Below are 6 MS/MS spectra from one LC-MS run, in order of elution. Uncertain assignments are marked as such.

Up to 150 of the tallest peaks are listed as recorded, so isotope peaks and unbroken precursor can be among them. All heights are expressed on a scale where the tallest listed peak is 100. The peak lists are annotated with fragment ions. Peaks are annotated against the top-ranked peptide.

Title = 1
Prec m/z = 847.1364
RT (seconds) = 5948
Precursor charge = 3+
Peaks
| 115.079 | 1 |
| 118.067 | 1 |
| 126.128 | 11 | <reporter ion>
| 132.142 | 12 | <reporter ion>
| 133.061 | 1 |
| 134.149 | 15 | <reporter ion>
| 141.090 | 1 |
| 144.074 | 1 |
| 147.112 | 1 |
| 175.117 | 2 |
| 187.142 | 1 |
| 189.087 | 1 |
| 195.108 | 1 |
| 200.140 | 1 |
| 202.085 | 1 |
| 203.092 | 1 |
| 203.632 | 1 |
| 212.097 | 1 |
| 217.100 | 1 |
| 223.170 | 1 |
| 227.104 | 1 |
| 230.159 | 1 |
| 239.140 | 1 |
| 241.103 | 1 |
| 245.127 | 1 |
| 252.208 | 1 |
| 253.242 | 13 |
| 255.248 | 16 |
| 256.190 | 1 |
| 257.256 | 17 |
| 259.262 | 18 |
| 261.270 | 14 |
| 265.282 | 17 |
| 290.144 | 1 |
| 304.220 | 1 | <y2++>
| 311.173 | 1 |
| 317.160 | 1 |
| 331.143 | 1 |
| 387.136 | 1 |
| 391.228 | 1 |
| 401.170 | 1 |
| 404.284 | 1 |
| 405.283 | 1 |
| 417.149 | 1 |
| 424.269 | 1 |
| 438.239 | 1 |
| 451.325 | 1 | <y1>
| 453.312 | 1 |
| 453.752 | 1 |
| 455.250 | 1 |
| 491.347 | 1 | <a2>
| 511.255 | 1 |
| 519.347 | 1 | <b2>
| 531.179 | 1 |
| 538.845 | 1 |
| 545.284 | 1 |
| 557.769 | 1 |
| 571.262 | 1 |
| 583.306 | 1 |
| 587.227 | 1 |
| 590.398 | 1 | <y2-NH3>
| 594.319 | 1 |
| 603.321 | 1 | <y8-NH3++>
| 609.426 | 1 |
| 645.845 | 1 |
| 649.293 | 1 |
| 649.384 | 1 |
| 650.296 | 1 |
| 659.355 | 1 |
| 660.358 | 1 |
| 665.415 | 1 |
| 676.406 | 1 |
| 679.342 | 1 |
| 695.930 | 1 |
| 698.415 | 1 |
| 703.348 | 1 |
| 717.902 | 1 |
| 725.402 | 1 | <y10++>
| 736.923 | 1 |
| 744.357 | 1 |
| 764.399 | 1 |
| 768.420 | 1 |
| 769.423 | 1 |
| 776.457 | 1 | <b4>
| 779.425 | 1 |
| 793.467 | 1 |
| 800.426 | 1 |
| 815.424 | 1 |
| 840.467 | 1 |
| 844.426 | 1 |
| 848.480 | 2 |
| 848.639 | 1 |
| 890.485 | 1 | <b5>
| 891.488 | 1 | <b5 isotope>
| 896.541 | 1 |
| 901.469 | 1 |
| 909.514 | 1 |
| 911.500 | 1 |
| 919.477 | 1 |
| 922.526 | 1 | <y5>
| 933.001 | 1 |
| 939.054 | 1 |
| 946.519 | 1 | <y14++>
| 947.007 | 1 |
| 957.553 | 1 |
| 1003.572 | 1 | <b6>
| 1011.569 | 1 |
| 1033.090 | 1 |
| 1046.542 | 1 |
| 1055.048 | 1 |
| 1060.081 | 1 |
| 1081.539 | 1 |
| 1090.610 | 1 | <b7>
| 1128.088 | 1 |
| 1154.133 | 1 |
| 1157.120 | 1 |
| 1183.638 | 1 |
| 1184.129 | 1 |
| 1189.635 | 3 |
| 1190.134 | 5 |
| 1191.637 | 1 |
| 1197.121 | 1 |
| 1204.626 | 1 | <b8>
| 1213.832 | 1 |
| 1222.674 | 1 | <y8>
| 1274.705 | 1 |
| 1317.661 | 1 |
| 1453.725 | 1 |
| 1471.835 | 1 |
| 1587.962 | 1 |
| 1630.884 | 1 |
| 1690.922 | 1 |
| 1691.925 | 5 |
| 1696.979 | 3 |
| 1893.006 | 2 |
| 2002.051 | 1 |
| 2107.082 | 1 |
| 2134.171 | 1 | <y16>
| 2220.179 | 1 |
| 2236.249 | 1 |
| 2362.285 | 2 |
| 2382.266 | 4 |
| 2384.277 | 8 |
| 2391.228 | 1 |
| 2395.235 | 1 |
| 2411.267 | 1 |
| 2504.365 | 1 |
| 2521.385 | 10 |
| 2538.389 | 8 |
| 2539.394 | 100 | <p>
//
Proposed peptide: [TMTpro]-TIEQNLSNINVSEADRK[TMTpro] (tentative)
Measured neutral mass: 2538.387 Da

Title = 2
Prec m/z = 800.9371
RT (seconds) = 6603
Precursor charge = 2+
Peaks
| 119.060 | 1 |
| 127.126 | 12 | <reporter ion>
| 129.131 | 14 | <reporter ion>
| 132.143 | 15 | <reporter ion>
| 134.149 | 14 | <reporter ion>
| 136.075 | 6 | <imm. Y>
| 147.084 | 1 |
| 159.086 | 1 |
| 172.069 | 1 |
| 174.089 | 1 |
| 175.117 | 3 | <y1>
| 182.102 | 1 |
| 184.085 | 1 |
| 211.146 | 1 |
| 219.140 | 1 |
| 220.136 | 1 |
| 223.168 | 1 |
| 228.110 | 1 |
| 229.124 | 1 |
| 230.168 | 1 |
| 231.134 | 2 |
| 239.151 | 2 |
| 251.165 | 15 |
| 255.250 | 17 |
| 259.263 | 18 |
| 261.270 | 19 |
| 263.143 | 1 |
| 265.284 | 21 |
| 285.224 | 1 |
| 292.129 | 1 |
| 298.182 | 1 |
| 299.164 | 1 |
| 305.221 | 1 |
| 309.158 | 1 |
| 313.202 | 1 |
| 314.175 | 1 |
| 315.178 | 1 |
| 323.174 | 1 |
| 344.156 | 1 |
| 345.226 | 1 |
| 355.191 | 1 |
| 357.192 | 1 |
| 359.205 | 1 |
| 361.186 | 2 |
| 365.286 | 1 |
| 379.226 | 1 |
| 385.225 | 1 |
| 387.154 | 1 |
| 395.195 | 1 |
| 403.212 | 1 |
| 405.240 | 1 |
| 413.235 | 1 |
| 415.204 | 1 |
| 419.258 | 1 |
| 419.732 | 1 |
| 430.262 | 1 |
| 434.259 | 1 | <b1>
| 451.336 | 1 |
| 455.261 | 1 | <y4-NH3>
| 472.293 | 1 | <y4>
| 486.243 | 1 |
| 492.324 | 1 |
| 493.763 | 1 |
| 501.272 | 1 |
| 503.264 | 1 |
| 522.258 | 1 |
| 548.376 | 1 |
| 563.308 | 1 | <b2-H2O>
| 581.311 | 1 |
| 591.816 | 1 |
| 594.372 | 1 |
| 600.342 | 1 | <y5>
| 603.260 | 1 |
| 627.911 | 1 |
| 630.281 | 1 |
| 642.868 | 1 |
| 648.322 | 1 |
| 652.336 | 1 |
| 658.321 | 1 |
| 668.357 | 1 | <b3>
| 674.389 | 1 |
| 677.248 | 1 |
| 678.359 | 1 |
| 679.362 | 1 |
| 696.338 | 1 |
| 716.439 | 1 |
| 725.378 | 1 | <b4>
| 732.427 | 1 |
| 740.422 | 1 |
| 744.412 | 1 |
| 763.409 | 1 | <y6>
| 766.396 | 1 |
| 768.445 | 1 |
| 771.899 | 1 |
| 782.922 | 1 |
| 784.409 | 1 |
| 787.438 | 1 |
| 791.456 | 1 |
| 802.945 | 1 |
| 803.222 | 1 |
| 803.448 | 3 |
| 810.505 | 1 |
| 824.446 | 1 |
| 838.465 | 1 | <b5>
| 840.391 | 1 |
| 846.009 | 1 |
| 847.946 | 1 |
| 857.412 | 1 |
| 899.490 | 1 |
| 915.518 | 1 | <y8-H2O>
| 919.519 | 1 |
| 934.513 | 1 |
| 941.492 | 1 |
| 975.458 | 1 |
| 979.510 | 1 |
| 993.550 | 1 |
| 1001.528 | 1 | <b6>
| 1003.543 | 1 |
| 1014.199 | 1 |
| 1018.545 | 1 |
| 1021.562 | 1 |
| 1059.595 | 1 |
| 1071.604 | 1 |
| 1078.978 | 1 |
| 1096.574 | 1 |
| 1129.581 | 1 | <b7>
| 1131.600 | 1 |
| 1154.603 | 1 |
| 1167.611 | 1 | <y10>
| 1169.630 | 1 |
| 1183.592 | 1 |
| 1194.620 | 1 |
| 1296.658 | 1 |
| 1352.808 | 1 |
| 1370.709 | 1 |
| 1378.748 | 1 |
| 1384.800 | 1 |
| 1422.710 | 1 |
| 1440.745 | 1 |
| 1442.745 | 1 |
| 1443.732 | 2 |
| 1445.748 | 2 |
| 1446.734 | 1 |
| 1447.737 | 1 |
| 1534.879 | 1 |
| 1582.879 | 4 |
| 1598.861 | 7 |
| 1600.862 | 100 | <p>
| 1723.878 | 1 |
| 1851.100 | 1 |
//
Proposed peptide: [TMTpro]-EFSGLYQPLSR (fairly confident)
Mods: a TMTpro tag on the N-terminus | Elemental formula: C67[13C]7H114N16[15N]2O21 | Mass error: +0.9 ppm | Share of listed intensity explained: 53% | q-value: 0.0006 | Measured neutral mass: 1599.860 Da | Stretches of unproven order: F2-S3, P8-S10

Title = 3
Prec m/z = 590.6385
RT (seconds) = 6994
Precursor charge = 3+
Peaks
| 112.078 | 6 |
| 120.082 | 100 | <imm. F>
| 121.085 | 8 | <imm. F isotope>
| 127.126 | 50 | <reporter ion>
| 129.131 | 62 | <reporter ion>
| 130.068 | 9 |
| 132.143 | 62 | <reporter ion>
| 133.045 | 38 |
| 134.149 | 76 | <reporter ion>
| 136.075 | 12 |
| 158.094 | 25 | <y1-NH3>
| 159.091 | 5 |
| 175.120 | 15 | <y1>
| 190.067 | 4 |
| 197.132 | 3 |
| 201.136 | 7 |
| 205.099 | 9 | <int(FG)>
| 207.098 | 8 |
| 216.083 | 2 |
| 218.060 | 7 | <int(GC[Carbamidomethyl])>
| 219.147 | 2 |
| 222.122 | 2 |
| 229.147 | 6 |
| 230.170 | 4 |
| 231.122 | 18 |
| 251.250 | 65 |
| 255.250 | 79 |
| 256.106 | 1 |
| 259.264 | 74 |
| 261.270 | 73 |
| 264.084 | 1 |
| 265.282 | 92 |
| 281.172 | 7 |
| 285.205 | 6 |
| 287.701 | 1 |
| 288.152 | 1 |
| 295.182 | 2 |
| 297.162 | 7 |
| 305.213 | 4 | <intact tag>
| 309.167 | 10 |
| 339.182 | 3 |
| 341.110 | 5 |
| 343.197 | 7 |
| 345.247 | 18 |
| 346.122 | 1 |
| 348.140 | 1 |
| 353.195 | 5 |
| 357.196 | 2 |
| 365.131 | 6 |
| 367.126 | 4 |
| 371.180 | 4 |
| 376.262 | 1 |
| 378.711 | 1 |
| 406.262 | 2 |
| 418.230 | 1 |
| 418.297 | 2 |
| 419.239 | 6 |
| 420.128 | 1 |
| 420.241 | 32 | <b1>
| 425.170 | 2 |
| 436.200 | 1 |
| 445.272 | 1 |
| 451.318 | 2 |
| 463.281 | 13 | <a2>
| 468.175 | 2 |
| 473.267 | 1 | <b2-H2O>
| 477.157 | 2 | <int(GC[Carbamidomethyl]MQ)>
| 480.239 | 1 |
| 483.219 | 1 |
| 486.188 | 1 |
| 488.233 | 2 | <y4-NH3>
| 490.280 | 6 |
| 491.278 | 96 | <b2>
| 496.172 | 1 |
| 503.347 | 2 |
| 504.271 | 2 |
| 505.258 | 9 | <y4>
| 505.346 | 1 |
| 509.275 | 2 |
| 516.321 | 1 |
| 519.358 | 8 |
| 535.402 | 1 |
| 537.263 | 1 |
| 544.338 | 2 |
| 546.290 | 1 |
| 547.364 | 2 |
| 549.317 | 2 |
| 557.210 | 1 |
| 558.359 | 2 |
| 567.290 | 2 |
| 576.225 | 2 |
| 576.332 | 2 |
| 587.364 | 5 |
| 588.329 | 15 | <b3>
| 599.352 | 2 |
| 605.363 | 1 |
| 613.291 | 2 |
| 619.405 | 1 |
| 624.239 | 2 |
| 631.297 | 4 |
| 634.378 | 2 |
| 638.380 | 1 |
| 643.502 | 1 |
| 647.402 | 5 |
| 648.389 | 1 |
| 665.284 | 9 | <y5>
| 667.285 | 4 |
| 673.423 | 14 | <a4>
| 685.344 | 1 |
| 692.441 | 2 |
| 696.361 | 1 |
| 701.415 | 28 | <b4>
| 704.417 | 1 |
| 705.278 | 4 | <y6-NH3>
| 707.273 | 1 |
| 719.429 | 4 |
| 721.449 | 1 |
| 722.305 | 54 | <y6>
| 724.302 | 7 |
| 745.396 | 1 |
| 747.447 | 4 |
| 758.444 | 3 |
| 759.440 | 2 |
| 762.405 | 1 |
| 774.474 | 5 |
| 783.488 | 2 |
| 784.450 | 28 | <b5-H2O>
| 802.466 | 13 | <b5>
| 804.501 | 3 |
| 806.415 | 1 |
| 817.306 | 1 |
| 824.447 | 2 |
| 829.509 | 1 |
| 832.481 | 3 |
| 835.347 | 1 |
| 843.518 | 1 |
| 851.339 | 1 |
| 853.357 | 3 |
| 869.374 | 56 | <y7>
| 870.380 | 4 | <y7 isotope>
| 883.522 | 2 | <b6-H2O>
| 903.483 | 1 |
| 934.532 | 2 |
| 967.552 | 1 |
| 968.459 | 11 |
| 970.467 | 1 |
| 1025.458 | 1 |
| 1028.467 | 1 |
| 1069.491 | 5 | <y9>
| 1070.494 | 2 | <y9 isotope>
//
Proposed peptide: [TMTpro]-DAPITVFGC[Carbamidomethyl]MQAR (confident)
Mods: a TMTpro tag on the N-terminus and carbamidomethylation on C9 | Elemental formula: C70[13C]7H125N19[15N]2O22S2 | Mass error: +0.7 ppm | Share of listed intensity explained: 51% | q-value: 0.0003 | Measured neutral mass: 1768.894 Da | Stretches of unproven order: M10-A12

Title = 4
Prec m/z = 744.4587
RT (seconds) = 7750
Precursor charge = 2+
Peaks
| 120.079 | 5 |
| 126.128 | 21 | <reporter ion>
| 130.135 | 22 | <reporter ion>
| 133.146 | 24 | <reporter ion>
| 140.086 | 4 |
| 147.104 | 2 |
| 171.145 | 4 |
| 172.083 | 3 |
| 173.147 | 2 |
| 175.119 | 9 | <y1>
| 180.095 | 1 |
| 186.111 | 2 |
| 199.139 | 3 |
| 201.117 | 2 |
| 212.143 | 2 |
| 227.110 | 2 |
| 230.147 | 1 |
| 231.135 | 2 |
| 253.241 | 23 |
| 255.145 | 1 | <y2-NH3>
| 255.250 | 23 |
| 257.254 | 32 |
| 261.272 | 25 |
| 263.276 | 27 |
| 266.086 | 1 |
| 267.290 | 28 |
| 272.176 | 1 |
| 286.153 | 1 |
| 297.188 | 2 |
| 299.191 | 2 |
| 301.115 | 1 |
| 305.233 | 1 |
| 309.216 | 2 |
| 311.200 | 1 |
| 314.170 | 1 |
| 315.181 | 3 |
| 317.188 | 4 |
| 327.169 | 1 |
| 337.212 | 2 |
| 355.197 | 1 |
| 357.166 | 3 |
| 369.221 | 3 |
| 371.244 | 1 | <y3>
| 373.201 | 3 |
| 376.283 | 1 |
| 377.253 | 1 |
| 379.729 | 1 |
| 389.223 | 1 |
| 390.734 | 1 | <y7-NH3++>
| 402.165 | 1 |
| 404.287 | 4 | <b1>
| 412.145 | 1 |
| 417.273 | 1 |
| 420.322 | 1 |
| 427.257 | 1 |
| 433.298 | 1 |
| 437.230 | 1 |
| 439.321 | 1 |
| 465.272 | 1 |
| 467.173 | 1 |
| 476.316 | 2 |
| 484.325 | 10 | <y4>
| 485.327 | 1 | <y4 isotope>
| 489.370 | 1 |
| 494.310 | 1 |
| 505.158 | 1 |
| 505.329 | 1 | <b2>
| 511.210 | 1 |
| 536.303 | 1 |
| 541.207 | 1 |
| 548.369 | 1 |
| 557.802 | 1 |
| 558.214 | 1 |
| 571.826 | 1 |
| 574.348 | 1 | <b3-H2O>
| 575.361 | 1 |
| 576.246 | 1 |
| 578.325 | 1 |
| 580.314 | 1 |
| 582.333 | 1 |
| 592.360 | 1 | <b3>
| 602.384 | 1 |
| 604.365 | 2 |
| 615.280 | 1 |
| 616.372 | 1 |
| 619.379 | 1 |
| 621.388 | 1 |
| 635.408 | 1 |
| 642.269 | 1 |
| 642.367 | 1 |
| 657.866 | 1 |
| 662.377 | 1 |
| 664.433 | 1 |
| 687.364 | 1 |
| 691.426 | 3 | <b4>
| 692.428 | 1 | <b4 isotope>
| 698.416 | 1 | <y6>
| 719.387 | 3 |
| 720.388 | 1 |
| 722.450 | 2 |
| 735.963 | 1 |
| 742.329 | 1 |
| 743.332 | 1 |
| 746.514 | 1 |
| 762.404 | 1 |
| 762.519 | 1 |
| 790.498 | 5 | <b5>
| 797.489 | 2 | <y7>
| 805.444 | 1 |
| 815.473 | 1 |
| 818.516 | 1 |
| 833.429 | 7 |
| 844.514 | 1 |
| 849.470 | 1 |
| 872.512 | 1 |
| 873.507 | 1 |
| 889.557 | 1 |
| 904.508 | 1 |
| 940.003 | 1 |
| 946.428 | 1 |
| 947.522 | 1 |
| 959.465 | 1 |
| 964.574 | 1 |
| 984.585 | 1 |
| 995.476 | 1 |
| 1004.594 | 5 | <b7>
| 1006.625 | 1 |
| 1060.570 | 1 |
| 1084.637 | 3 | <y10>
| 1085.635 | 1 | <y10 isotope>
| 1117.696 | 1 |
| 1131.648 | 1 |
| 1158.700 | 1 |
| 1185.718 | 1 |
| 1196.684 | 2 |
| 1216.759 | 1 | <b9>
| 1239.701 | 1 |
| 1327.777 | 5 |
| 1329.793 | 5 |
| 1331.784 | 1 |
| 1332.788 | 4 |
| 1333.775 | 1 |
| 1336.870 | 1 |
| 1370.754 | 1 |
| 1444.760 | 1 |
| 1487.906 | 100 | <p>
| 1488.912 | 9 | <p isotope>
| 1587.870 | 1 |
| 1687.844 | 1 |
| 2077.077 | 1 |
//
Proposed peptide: [TMTpro]-VTSVVVDIVPR (fairly confident)
Mods: a TMTpro tag on the N-terminus | Elemental formula: C61[13C]7H119N15[15N]2O19 | Mass error: -1.0 ppm | Share of listed intensity explained: 42% | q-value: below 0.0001 | Measured neutral mass: 1486.903 Da | Stretches of unproven order: V6-D7

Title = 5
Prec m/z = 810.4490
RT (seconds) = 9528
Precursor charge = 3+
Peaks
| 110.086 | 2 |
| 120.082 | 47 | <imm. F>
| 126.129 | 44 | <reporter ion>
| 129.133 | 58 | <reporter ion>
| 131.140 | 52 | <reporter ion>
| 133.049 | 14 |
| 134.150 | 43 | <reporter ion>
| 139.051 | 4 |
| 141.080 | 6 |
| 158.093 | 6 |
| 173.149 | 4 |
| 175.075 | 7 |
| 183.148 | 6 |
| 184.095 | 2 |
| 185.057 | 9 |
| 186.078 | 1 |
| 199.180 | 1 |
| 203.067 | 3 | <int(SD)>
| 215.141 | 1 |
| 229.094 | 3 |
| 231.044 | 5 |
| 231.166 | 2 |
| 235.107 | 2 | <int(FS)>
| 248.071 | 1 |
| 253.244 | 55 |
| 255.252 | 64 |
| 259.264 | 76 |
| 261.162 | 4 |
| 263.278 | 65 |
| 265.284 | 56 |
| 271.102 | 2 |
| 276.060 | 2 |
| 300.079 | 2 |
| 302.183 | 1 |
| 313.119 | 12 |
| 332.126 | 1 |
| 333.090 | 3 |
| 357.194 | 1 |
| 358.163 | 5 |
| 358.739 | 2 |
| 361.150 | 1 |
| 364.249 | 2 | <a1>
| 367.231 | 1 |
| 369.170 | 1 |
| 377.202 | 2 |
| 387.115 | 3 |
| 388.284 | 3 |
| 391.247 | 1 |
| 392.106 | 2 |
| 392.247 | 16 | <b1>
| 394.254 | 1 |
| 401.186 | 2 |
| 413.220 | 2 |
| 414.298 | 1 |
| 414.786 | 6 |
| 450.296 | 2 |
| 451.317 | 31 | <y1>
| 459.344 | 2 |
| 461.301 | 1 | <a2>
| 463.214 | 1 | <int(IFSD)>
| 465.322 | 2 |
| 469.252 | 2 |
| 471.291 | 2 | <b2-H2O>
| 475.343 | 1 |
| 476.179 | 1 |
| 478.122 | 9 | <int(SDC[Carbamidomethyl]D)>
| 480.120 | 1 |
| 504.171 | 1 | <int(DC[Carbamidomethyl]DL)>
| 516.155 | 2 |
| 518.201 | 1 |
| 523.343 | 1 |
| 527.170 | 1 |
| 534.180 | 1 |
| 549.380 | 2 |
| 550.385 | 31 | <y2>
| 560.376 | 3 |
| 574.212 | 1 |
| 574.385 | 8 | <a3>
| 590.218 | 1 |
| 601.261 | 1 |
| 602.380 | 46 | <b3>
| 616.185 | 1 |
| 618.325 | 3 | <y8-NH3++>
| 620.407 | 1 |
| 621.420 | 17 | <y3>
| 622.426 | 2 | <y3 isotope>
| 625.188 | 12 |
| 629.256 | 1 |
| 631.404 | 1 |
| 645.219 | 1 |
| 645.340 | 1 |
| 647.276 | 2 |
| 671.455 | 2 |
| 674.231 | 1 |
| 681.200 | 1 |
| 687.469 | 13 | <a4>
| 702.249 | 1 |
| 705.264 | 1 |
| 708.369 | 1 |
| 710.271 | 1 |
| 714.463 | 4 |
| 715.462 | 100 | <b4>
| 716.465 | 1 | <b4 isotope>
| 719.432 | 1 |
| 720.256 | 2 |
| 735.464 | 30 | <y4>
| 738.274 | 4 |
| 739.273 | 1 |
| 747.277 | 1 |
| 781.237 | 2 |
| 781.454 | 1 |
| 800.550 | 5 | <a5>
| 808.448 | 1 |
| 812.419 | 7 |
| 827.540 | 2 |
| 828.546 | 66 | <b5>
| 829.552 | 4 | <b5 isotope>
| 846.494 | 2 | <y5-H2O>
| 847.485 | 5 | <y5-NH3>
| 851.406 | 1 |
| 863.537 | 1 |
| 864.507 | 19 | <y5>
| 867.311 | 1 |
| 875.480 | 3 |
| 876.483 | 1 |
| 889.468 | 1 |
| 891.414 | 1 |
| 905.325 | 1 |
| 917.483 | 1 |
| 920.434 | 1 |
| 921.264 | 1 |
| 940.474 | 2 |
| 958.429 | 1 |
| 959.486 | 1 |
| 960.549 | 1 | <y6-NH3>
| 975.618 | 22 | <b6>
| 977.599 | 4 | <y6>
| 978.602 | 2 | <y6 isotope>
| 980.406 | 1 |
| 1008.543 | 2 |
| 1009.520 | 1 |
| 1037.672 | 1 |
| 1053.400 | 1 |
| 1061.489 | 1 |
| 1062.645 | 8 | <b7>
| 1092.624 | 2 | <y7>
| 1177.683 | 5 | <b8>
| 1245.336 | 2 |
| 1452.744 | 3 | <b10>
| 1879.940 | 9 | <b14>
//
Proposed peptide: [TMTpro]-SPLIIFSDC[Carbamidomethyl]DLENAVK[TMTpro] (confident)
Mods: a TMTpro tag on the N-terminus, carbamidomethylation on C9 and a TMTpro tag on K16 | Elemental formula: C96[13C]14H179N21[15N]4O33S | Mass error: +3.4 ppm | Share of listed intensity explained: 56% | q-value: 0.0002 | Measured neutral mass: 2428.325 Da | Stretches of unproven order: P2-L3

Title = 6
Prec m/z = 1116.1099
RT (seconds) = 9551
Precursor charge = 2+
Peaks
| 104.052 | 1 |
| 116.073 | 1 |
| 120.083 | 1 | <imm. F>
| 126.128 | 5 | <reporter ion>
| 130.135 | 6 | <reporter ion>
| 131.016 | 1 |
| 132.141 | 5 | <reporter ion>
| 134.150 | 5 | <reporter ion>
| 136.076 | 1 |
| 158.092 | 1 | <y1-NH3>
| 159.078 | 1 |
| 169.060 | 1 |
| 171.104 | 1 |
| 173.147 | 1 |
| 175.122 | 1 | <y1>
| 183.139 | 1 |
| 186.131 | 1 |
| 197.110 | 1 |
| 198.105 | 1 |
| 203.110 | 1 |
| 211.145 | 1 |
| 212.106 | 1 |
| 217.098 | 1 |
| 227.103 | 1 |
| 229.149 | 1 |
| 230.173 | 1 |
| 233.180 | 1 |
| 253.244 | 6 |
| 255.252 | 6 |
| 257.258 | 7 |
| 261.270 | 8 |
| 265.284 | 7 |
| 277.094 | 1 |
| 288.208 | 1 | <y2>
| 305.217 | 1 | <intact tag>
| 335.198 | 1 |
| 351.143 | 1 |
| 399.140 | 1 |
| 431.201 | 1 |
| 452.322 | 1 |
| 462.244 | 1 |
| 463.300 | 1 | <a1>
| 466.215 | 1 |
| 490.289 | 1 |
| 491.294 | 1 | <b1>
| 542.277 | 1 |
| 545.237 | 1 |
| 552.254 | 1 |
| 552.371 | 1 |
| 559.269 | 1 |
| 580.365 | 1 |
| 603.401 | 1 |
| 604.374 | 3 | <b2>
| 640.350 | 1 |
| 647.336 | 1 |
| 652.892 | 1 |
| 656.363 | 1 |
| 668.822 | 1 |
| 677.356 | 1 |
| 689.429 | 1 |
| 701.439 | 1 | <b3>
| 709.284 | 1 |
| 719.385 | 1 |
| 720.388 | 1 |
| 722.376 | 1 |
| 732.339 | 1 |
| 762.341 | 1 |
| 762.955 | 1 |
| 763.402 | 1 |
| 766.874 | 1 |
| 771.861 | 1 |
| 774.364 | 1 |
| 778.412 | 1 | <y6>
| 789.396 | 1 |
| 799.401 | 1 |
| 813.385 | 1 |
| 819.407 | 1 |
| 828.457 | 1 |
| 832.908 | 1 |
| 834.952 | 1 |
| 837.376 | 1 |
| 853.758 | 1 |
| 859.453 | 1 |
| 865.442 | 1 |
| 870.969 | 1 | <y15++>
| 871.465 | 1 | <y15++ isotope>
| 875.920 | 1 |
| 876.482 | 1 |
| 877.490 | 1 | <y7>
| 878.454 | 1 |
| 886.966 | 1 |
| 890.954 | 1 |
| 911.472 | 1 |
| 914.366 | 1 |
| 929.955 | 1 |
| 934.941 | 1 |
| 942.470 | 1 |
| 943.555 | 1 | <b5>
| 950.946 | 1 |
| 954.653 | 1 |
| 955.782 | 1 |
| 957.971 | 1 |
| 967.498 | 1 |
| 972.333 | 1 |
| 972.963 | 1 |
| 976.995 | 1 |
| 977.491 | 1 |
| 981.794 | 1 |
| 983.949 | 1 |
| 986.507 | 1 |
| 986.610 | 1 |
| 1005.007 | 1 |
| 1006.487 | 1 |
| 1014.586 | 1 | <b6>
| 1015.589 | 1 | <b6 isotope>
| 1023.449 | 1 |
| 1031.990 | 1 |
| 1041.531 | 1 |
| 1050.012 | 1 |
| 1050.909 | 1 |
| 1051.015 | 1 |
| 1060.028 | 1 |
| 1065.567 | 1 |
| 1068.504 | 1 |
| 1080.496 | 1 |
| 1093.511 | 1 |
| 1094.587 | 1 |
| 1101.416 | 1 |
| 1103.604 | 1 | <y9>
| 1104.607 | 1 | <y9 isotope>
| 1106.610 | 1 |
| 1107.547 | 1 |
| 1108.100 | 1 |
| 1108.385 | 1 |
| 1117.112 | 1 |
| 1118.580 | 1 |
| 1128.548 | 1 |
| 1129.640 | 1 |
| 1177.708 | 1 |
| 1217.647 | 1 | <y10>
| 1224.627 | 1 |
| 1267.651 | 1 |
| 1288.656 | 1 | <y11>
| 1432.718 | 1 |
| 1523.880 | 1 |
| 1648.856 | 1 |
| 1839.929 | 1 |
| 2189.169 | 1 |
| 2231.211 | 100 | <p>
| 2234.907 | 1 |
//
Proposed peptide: [TMTpro]-WLPLEANPEVTNQFLR (tentative)
Measured neutral mass: 2230.205 Da

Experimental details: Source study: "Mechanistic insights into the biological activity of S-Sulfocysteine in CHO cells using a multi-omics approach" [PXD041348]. organism=Cricetulus griseus. Experimental condition: run type: fraction series; strain: CHO-K1 GS; material: cells; extract: tryptic peptides, high pH reversed-phase fraction; fraction: fraction 3. Enzyme used for proteolysis: trypsin. The mass spectrometer was timsTOF Pro.